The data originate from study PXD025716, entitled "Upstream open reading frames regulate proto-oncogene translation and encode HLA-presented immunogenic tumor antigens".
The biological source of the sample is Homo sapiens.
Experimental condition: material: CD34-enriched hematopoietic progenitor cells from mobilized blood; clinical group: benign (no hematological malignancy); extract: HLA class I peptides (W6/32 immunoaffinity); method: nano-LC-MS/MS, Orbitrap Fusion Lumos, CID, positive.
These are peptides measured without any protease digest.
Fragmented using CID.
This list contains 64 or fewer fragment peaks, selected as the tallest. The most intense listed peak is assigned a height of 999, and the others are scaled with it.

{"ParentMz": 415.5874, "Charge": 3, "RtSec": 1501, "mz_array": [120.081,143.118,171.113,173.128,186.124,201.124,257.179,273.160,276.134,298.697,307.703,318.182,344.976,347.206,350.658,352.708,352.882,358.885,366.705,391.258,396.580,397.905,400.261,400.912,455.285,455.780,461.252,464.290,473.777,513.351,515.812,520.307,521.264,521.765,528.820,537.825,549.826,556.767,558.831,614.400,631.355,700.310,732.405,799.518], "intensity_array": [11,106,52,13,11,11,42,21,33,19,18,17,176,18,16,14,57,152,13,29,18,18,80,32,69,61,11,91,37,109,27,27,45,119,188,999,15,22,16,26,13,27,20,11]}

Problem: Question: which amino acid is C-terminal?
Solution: Lysine, K.

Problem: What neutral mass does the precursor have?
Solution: From (m/z − 1.00728) × 3 we get 1243.740 Da.

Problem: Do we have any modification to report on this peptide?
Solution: No modifications to list.

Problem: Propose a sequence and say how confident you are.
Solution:
- GLFQGKTPLRK - 99%

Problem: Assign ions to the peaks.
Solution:
* 513.351 = y4
* 257.179 = y4^2+
* 614.400 = y5
* 307.703 = y5^2+
* 799.518 = y7
* 400.261 = y7^2+
* 464.290 = y8^2+
* 537.825 = y9^2+
* 358.885 = y9^3+
* 396.580 = y10^3+
* 171.113 = b2
* 318.182 = b3
* 631.355 = b6
* 732.405 = b7
* 366.705 = b7^2+
* 549.826 = b10^2+
* 298.697 = y5-H2O^2+
* 391.258 = y7-H2O^2+
* 455.285 = y8-H2O^2+
* 455.780 = y8-NH3^2+
* 528.820 = y9-H2O^2+
* 143.118 = a2
* 186.124 = int. GK
* 276.134 = int. FQ
* 461.252 = int. FQGK
* 120.081 = imm F